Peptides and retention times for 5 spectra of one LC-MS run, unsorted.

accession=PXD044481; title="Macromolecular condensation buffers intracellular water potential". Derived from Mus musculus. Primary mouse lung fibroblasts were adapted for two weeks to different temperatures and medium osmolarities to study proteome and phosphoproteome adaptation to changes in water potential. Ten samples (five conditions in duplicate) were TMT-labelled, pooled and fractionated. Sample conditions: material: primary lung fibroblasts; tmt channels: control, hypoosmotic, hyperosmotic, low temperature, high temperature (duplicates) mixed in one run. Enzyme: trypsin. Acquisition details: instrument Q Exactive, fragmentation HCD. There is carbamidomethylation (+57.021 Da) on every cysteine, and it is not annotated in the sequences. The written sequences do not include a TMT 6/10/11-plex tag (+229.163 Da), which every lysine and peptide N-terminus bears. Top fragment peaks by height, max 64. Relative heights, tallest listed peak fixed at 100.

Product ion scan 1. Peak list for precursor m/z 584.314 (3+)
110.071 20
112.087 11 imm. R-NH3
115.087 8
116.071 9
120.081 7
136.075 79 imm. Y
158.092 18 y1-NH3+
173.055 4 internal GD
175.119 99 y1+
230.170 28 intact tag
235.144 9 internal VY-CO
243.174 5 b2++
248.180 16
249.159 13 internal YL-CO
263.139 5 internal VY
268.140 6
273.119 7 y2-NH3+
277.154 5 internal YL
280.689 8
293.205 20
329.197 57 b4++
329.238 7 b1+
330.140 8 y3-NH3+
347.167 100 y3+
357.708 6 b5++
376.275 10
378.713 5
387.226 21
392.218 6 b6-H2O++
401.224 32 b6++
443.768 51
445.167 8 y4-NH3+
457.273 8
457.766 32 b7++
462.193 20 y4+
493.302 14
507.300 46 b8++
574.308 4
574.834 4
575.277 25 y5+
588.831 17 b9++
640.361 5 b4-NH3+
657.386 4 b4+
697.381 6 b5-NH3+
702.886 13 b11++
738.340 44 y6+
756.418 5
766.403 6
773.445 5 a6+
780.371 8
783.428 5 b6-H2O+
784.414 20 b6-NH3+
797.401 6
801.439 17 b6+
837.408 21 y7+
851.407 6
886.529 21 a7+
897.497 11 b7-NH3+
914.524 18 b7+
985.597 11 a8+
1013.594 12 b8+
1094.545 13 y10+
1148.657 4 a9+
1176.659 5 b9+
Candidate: VRGDGSIVYLDGDR (confident)
RT (min): 81.2

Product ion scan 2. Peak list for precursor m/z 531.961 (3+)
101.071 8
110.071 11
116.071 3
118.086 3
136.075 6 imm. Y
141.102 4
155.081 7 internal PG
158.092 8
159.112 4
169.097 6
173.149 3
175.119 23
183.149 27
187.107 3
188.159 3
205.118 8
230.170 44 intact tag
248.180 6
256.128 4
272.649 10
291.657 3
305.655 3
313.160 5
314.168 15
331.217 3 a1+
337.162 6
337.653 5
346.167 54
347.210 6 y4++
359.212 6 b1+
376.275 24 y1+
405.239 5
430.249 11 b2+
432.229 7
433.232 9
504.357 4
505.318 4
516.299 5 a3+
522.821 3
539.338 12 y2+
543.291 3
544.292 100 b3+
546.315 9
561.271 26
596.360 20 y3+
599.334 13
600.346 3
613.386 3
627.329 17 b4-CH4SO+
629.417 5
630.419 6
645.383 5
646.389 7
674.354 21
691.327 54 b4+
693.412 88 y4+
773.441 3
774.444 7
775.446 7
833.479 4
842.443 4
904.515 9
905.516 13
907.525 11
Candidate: EANM[Oxidation]PLPGYK (confident)
RT (min): 74.2

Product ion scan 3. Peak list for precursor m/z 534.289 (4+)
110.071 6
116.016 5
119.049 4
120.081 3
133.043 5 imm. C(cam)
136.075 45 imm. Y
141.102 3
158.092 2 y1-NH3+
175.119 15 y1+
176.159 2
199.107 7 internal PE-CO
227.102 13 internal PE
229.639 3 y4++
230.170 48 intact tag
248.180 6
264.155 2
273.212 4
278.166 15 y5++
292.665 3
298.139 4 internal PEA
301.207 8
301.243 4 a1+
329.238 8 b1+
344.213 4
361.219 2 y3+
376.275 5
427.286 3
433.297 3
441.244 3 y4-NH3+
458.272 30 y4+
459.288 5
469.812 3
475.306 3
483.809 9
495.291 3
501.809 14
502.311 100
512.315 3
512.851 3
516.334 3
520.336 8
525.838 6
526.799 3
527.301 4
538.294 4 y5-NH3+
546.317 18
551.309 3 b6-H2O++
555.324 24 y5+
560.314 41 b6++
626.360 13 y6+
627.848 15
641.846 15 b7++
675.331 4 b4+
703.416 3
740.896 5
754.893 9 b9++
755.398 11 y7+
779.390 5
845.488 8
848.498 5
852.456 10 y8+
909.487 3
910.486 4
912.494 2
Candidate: VECGSKYPEAPPSVR (confident)
RT (min): 72.5

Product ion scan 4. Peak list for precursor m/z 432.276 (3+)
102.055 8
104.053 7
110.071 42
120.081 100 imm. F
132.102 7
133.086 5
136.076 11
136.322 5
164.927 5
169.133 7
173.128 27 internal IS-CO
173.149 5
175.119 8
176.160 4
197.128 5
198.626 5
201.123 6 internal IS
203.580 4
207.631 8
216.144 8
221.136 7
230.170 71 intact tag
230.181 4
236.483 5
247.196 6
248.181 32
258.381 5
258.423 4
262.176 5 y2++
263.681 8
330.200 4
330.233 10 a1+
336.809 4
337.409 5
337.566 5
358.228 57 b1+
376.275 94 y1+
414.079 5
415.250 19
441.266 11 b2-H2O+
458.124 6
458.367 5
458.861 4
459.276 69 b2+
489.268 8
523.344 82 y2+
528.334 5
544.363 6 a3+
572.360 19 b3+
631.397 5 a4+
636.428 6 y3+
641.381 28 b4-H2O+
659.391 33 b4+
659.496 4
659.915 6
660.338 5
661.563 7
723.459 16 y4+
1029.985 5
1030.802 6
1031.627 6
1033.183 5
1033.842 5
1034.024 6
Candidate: QTISLFK (confident)
RT (min): 113.4

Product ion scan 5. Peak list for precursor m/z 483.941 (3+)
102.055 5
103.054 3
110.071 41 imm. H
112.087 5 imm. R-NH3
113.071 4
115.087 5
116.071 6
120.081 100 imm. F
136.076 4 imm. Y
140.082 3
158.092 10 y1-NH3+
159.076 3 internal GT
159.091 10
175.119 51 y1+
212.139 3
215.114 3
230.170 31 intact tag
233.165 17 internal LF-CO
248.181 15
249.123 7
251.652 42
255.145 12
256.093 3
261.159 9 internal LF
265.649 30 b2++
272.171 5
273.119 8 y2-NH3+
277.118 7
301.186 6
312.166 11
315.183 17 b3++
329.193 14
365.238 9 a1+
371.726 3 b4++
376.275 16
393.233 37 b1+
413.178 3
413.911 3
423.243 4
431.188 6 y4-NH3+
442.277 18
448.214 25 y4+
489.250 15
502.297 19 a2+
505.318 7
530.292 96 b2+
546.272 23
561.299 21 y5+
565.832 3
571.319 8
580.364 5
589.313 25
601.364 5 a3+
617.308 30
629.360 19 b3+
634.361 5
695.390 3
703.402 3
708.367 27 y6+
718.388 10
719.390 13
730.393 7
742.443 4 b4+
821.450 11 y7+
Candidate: YHVLFLGTDR (confident)
RT (min): 106.1